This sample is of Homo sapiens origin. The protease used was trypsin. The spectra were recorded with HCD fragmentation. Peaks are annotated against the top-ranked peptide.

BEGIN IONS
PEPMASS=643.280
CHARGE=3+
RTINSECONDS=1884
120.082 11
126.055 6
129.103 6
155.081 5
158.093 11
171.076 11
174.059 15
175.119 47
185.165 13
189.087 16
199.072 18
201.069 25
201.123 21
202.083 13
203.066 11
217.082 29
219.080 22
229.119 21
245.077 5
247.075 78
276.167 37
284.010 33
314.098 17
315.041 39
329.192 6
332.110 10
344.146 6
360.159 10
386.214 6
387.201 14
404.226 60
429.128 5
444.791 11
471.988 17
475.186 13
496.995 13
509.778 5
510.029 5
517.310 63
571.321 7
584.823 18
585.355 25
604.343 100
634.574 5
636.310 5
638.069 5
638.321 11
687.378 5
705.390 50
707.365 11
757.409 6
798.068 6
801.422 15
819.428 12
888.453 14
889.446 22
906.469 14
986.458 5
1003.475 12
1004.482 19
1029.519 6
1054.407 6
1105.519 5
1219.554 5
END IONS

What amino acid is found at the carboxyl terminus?
Arginine, symbol R.

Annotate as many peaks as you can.
y1	175.119
y2	276.167
y3	404.226
y4	517.310
y5	604.343
y6	705.390
y7	819.428
y8	906.469
b2	247.075
b3	360.159
b4	475.186
y1-NH3	158.093
y3-H2O	386.214
y3-NH3	387.201
y6-H2O	687.378
y7-H2O	801.422
y8-H2O	888.453
y8-NH3	889.446
y9-H2O	1003.475
y10-NH3	1105.519
y11-H2O	1219.554
a2	219.080
int(TS-H2O)	171.076
int(TS)	189.087
int(SE-H2O)	199.072
int(SL)	201.123
int(SN)	202.083
int(DS)	203.066
int(SE)	217.082
int(DI)	229.119
int(ED)	245.077
int(DSE-H2O)	314.098
int(DSE)	332.110
int(DID)	344.146

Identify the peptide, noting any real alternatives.
1. MDIDSEDTDSNTSLQTR (99%)

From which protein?
Cysteine-rich protein 2-binding protein (KAT14, Q9H8E8), residues 424 to 440.

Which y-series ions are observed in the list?
y1, y2, y3, y4, y5, y6, y7 and y8.